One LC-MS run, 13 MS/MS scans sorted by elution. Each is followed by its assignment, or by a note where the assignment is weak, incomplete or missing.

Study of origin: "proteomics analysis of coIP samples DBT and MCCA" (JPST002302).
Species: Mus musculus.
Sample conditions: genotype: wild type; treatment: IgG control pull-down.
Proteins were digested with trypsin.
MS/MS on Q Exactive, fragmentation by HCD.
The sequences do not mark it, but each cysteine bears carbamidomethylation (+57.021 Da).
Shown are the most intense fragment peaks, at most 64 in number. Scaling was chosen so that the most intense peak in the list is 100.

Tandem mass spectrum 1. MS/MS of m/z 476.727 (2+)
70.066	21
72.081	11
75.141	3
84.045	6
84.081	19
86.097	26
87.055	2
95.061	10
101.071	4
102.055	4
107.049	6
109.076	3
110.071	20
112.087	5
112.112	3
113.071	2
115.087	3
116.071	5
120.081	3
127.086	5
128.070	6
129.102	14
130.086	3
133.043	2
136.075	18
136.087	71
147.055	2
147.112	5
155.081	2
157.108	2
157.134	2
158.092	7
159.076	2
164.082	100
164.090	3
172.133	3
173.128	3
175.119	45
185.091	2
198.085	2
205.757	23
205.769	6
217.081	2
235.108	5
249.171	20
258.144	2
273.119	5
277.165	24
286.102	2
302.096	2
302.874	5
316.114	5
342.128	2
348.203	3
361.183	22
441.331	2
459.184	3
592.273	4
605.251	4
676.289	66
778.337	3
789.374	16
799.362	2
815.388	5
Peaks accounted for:
- imm(E-H2O), 84.045
- imm(L/I), 86.097
- imm(E), 102.055
- imm(H), 110.071
- imm(R-NH3), 112.087
- a1, 136.087
- y1-H2O, 157.108
- y1-NH3, 158.092
- b1, 164.082
- y1, 175.119
- a2, 249.171
- y2-NH3, 273.119
- b2, 277.165
- internal-DAD, 302.096
- internal-AED, 316.114
- b3, 348.203
- y3, 361.183
- y4-NH3, 459.184
- b5, 592.273
- y5, 605.251
- y6, 676.289
- b7, 778.337
- y7, 789.374
First choice: (+26)-HIAEDADR
Match confidence: probable, 85%
Alternatives: none close
Calculated mass: 951.4410 Da | Intensity explained: 67% | Species: Mus musculus | Observed mass: 951.439 Da

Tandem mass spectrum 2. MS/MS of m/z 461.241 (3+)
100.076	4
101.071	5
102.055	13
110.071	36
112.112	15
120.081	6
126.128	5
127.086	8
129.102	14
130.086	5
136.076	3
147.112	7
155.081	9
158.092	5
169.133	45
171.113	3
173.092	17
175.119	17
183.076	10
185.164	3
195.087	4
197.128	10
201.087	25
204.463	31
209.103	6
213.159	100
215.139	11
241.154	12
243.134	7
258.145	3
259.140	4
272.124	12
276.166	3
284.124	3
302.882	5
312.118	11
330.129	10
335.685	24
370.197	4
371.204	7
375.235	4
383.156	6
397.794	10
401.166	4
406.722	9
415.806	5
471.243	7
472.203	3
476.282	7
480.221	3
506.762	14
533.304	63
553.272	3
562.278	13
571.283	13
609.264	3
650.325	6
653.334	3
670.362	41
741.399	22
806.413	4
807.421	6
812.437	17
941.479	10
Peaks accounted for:
- a1, 100.076
- imm(E), 102.055
- imm(H), 110.071
- y1-NH3, 158.092
- internal-EA-CO, 173.092
- y1, 175.119
- internal-EA-H2O, 183.076
- internal-HG, 195.087
- internal-EA, 201.087
- internal-AH, 209.103
- a2, 213.159
- internal-IE-CO, 215.139
- b2, 241.154
- internal-IE, 243.134
- internal-GTV, 258.145
- y2-NH3, 259.140
- internal-AEA, 272.124
- y2, 276.166
- internal-EAE-H2O, 312.118
- internal-EAE, 330.129
- y6++, 335.685
- b3, 370.197
- y7++, 371.204
- y3, 375.235
- internal-EAEA, 401.166
- y8++, 406.722
- y9++, 471.243
- y4, 476.282
- y10++, 506.762
- y5, 533.304
- y11-H2O++, 562.278
- y11++, 571.283
- y6-NH3, 653.334
- y6, 670.362
- y7, 741.399
- y8, 812.437
- y9, 941.479
First choice: (+26)-TIEAEAAHGTVTR
Match confidence: likely, 70%
Alternatives: none close
Observed mass: 1380.701 Da

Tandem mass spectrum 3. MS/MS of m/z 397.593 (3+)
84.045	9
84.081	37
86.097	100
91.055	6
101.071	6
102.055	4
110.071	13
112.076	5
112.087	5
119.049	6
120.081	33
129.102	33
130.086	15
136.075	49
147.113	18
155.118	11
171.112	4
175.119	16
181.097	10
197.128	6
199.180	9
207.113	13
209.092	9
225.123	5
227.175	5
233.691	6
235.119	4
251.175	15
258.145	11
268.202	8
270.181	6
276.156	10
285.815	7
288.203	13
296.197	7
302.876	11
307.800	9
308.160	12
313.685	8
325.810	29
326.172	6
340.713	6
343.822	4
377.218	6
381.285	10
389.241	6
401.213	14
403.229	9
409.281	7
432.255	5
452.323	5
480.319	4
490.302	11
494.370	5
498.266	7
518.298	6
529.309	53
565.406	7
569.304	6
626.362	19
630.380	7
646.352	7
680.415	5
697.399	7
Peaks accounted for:
- imm(E-H2O), 84.045
- imm(K-NH3), 84.081
- imm(L/I), 86.097
- imm(E), 102.055
- imm(R-NH3), 112.087
- y1-H2O, 129.102
- y1-NH3, 130.086
- y1, 147.113
- b2-NH3, 251.175
- b2, 268.202
- y5++, 313.685
- b3, 381.285
- y3, 432.255
- b4, 494.370
- y4, 529.309
- b5, 565.406
- y5, 626.362
- y6, 697.399
First choice: (+26)-IKIIAPPERK
Match confidence: likely, 80%
Alternatives: none close
Observed mass: 1189.757 Da

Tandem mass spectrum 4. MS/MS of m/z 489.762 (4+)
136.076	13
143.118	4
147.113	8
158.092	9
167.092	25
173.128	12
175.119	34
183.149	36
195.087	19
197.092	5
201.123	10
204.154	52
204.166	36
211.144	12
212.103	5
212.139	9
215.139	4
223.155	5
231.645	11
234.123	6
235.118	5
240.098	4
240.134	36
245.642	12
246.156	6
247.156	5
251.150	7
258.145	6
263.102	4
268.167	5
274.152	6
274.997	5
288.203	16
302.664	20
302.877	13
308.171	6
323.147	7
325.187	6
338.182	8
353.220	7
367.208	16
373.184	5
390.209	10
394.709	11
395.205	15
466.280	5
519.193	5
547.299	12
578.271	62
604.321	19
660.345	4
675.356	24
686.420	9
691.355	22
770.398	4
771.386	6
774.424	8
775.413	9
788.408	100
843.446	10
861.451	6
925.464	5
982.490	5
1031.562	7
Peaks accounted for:
- y1-NH3, 158.092
- internal-HG-CO, 167.092
- internal-SL-CO, 173.128
- y1, 175.119
- internal-PI-CO, 183.149
- internal-HG, 195.087
- internal-SL, 201.123
- internal-PI, 211.144
- a2, 212.139
- internal-IH-CO, 223.155
- internal-HP, 235.118
- b2, 240.134
- b4++, 245.642
- y2, 246.156
- internal-IH, 251.150
- internal-AVS, 258.145
- internal-PIG, 268.167
- b5++, 274.152
- b6++, 302.664
- internal-IHG, 308.171
- internal-HGGA, 323.147
- b7++, 338.182
- b3, 353.220
- y4-NH3, 373.184
- y4, 390.209
- y8++, 394.709
- internal-SLGH, 395.205
- b5, 547.299
- y6, 578.271
- b6, 604.321
- b7, 675.356
- y7, 691.355
- y8-H2O, 770.398
- y8-NH3, 771.386
- b8, 774.424
- y8, 788.408
- b9-H2O, 843.446
- b9, 861.451
- y9, 925.464
- y10, 982.490
- b11, 1031.562
First choice: (+26)-VNIHGGAVSLGHPIGMSGAR
Match confidence: probable, 85%
Alternatives: none close
Calculated mass: 1955.0159 Da | Intensity explained: 72% | Species: Mus musculus | Observed mass: 1955.019 Da

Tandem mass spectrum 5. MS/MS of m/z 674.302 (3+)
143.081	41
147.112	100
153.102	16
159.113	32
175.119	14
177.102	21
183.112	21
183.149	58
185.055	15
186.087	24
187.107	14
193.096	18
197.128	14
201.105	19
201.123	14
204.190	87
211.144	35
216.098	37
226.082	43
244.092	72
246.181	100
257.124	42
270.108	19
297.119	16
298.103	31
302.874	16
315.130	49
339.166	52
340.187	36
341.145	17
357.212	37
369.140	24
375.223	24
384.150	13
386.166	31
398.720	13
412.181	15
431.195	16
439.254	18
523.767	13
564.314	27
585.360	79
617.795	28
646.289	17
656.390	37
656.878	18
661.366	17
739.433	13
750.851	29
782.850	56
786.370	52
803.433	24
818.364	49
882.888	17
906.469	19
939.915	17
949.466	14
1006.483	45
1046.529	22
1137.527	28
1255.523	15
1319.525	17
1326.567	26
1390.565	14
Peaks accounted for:
- b2, 143.081
- y1, 147.112
- y2, 246.181
- b3, 257.124
- internal-ANE-H2O, 297.119
- internal-ANE, 315.130
- internal-PIE, 340.187
- y3-H2O, 357.212
- b4-NH3, 369.140
- y3, 375.223
- b4, 386.166
- internal-PIEV, 439.254
- y5, 585.360
- y6, 656.390
- y7-CH4SO, 739.433
- y13-CH4SO++, 750.851
- y13++, 782.850
- y14-CH4SO++, 786.370
- y7, 803.433
- y14++, 818.364
- y15++, 882.888
- y16++, 939.915
First choice: AANEAGYFNEEM(ox)APIEVK and a sodium ion in place of a proton (+21.982 Da), position not fixed by the fragments
Match confidence: probable, 90%
Alternatives: none close
Species: Mus musculus | Observed mass: 2019.884 Da

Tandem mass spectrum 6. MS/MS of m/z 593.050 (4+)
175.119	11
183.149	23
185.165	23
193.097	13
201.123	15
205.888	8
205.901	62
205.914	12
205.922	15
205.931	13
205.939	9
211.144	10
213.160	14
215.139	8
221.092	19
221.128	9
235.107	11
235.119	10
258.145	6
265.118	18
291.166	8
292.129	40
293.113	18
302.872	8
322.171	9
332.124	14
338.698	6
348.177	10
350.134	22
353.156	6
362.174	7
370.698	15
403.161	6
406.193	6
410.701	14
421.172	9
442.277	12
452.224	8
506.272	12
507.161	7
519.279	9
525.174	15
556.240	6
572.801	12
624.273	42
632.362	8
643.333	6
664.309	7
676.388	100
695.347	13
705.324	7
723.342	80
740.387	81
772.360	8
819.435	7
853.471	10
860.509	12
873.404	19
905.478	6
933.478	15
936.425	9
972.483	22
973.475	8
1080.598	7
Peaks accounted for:
- y1, 175.119
- internal-GVT, 258.145
- internal-GYA, 292.129
- y5++, 322.171
- internal-YEG-H2O, 332.124
- y6-CH4SO++, 338.698
- internal-YEG, 350.134
- internal-THN, 353.156
- b7++, 362.174
- y6++, 370.698
- b8++, 410.701
- internal-EGYA, 421.172
- y4-CH4SO, 442.277
- internal-VTHN, 452.224
- y4, 506.272
- y10++, 572.801
- b6, 624.273
- y5, 643.333
- y6-CH4SO, 676.388
- a7, 695.347
- b7, 723.342
- y6, 740.387
- y7, 853.471
- y8-CH4SO, 860.509
- a9, 905.478
- b9, 933.478
- y10-CH4SO, 1080.598
First choice: DGVTHNVPIYEGYALPHAIM(ox)R
Match confidence: confident, 99%
Alternatives: none close
Formula: C106H161N29O31S | Calculated mass: 2368.1634 Da | Intensity explained: 54% | Observed mass: 2368.171 Da

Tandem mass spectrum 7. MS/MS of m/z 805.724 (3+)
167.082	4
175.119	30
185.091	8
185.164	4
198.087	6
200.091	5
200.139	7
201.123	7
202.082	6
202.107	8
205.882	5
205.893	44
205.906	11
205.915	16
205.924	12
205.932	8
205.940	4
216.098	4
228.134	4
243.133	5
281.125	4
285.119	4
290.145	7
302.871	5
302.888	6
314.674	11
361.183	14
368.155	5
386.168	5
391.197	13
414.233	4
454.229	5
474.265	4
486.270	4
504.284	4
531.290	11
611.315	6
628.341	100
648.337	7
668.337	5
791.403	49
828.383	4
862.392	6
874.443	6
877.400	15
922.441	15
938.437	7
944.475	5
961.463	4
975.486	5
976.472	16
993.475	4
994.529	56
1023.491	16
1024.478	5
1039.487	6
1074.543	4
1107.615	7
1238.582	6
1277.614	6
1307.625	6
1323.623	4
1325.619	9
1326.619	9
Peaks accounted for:
- y1, 175.119
- internal-GGT-H2O, 198.087
- internal-SGG, 202.082
- internal-GGT, 216.098
- y2, 290.145
- y6++, 314.674
- y3, 361.183
- internal-NVLS, 414.233
- internal-PGIAD, 454.229
- y4, 474.265
- y5, 531.290
- y6-NH3, 611.315
- y6, 628.341
- y7, 791.403
- y8-CH4SO, 874.443
- y8, 938.437
- b8, 961.463
- y9-CH4SO, 975.486
- y9, 1039.487
- y13-CH4SO, 1277.614
First choice: (carb)-KDLYANNVLSGGTTM(ox)YPGIADR
Match confidence: possible, 55%
Alternatives: K(carb)DLYANNVLSGGTTM(ox)YPGIADR, unlikely, 5%
Same sequence; the site is what is uncertain.
Observed mass: 2414.150 Da

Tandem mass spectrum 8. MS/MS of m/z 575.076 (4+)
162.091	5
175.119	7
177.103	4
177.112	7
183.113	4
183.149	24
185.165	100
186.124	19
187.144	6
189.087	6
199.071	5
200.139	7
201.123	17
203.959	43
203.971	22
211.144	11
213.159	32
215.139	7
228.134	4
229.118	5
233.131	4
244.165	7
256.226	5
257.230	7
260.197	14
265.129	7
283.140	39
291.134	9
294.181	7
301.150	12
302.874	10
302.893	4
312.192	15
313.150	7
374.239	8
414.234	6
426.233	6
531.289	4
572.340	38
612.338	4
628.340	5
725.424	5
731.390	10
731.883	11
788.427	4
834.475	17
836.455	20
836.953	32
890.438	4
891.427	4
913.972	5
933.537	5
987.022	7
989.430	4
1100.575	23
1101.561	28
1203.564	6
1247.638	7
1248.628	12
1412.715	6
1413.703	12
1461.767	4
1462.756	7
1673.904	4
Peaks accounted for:
- a2, 185.165
- b2, 213.159
- y2, 260.197
- internal-PIT-H2O, 294.181
- internal-PIT, 312.192
- internal-PTN, 313.150
- y3, 374.239
- internal-PTNI, 426.233
- y5, 572.340
- y12++, 731.883
- y13++, 788.427
- y14++, 836.953
- y9, 1101.561
- y10, 1248.628
- y12, 1462.756
First choice: LVINGKPITIFQ(deam)ERDPTNIK
Match confidence: likely, 70%
Alternatives: LVIN(deam)GKPITIFQERDPTNIK, unlikely, 10%
Same sequence; the site is what is uncertain.
Observed mass: 2296.275 Da

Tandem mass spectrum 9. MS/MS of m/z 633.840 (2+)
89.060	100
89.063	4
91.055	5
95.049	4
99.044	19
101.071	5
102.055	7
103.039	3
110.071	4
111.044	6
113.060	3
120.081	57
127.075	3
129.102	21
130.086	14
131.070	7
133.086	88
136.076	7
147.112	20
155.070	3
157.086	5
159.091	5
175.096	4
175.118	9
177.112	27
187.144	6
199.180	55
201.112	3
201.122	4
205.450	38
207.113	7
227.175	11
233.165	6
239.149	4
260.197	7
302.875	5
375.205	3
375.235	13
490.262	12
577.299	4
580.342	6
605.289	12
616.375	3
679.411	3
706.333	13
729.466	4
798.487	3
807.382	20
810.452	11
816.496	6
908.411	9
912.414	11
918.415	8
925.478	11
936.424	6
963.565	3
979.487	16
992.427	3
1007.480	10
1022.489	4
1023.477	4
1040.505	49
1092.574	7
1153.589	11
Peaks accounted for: no ion series assigned
First choice: no peptide assigned
Observed mass: 1265.665 Da

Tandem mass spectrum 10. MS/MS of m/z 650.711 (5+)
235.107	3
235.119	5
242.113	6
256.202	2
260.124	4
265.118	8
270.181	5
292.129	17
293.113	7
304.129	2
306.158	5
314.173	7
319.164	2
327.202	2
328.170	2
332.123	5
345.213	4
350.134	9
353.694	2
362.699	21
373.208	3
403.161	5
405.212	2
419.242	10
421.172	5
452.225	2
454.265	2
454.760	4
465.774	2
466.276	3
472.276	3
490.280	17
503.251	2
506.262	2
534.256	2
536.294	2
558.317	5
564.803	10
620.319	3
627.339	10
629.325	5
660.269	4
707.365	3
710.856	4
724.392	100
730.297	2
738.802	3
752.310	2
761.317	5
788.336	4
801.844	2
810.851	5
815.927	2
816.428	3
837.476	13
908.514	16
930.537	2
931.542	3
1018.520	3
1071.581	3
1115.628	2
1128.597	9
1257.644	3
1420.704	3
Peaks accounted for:
- internal-YA, 235.107
- internal-PH, 235.119
- b3-H2O, 242.113
- b3, 260.124
- internal-YE-CO, 265.118
- internal-GIV, 270.181
- internal-GYA, 292.129
- internal-YE, 293.113
- y2, 306.158
- y5++, 314.173
- internal-YEG-H2O, 332.123
- a4, 345.213
- internal-YEG, 350.134
- y6++, 362.699
- b4, 373.208
- internal-GYAL, 405.212
- y3, 419.242
- internal-EGYA, 421.172
- internal-VTHN, 452.225
- b5-H2O, 454.265
- y8++, 454.760
- b5, 472.276
- y4, 490.280
- internal-PIYE, 503.251
- y9++, 536.294
- y10++, 564.803
- y11-H2O++, 620.319
- y5, 627.339
- y11++, 629.325
- y6-NH3, 707.365
- y12++, 710.856
- y6, 724.392
- y14++, 815.927
- y14++ iso1, 816.428
- y7, 837.476
- y8, 908.514
- y9, 1071.581
- y10, 1128.597
- y11, 1257.644
- y12, 1420.704
First choice: TTGIVLDSGDGVTHNVPIYEGYALPHAIMR + an iron(III) ion in place of three protons (+52.911 Da) (site open)
Match confidence: probable, 90%
Alternatives: none close
Observed mass: 3248.519 Da

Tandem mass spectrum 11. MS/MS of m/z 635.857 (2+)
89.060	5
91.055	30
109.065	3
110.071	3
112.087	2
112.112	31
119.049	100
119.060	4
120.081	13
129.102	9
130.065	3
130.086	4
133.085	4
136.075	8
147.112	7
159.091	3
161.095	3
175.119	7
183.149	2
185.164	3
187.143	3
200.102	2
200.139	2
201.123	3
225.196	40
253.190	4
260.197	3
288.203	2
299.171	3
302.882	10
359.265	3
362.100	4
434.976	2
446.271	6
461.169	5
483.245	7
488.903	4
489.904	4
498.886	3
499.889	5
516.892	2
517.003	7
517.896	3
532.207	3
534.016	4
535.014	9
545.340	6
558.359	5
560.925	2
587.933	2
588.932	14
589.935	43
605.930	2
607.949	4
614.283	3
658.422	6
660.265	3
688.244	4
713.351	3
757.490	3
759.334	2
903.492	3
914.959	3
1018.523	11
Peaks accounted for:
- a1, 112.112
- y1-H2O, 129.102
- y1-NH3, 130.086
- y1, 147.112
- a2, 225.196
- b2, 253.190
- y2, 260.197
- internal-VAQ, 299.171
- y3, 359.265
- internal-DDM, 362.100
- internal-DDMV, 461.169
- b4, 483.245
- y5, 558.359
- b5, 614.283
- b6, 713.351
- y8, 903.492
- y9, 1018.523
First choice: (+26)-LIDDMVAQVLK
Match confidence: likely, 75%
Alternatives: none close
Observed mass: 1269.699 Da

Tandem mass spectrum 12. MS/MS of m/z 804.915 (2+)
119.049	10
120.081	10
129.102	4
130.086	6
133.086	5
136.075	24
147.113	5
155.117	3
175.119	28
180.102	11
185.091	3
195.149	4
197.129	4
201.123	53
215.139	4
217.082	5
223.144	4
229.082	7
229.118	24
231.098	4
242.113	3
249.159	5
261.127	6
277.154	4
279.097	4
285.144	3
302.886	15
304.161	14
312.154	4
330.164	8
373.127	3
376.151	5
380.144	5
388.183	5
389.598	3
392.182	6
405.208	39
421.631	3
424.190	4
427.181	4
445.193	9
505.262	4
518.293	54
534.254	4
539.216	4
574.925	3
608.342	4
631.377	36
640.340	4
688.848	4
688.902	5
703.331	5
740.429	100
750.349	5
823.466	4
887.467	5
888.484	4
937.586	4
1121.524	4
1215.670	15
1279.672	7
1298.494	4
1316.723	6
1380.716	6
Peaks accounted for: no ion series assigned
First choice: no reliable match
Observed mass: 1607.815 Da

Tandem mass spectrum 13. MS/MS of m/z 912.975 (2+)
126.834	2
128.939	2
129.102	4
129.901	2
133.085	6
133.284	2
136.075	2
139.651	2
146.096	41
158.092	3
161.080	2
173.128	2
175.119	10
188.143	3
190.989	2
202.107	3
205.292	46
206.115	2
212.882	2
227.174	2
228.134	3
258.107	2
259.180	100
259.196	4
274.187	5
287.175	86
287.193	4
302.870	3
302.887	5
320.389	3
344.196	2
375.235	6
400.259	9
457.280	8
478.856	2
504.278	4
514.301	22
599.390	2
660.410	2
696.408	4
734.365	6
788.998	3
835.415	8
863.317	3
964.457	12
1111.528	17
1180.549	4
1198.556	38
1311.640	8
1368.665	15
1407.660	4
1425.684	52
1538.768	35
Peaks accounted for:
- y1-NH3, 158.092
- y1, 175.119
- internal-IGG, 228.134
- a2, 259.180
- b2, 287.175
- y3, 375.235
- b3, 400.259
- b4, 457.280
- y4, 504.278
- b5, 514.301
- b7-H2O, 696.408
- y6, 734.365
- y7, 835.415
- y8, 964.457
- y9, 1111.528
- y10-H2O, 1180.549
- y10, 1198.556
- y11, 1311.640
- y12, 1368.665
- y13, 1425.684
- y14, 1538.768
First choice: (+26)-LFIGGLSFETTEESLR
Match confidence: likely, 80%
Alternatives: none close
Observed mass: 1823.935 Da